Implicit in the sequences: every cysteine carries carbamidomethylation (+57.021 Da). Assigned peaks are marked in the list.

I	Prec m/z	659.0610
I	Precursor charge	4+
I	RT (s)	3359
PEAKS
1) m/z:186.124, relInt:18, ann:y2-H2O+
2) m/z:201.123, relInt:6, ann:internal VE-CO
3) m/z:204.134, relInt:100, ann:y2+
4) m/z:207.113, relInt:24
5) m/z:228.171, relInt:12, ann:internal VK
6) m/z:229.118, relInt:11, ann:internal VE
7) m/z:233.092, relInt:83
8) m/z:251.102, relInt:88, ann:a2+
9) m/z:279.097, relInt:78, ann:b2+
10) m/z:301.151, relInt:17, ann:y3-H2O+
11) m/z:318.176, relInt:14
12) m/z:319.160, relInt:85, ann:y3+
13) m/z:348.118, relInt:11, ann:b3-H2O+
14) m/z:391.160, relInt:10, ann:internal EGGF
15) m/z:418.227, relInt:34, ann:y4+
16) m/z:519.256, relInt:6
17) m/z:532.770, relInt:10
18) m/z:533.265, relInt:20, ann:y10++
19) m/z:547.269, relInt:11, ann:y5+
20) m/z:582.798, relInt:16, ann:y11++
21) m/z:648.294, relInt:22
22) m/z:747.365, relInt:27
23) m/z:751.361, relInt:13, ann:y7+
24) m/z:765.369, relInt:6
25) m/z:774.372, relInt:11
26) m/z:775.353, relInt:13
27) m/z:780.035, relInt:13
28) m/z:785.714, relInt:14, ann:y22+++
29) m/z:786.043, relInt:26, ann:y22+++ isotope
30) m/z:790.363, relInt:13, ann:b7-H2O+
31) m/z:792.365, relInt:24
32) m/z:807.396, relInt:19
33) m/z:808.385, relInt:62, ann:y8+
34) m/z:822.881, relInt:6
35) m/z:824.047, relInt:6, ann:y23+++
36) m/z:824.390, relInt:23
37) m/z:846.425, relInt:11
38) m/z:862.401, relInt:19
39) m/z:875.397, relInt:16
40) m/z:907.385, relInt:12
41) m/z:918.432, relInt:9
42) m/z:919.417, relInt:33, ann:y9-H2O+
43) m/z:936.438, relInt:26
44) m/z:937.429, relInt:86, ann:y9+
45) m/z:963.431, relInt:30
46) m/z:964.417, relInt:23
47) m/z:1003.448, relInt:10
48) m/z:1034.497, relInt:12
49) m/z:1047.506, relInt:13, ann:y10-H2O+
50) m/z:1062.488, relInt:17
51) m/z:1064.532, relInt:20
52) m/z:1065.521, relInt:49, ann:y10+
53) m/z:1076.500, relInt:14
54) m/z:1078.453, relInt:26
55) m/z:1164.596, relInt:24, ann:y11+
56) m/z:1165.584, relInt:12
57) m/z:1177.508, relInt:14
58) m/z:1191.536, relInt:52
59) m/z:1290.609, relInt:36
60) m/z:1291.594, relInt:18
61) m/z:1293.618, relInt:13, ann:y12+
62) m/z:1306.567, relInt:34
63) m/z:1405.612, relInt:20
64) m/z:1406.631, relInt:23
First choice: YDSTQGRFDGNVEVKEGGFEVN(deam)GK [0.98]
Mods: deamidation on N22
Formula: C113H169N31O42
Mass error: +4.1 ppm
Matched intensity: 53%
Bonds covered: 12 of 23
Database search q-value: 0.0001
Measured neutral mass: 2632.215 Da
Stretches of unproven order: S3-V12, G18-F19, G23-K24

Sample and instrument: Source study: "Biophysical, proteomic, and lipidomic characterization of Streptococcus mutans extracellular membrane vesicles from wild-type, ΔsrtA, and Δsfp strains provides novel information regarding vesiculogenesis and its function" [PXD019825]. The sample is from Streptococcus mutans serotype C. Recorded for this sample: material: cytoplasmic membrane; medium: Terleckyj defined medium; genotype: sfp deletion. Proteolysis was carried out with trypsin. The measurements were made on Q Exactive HF.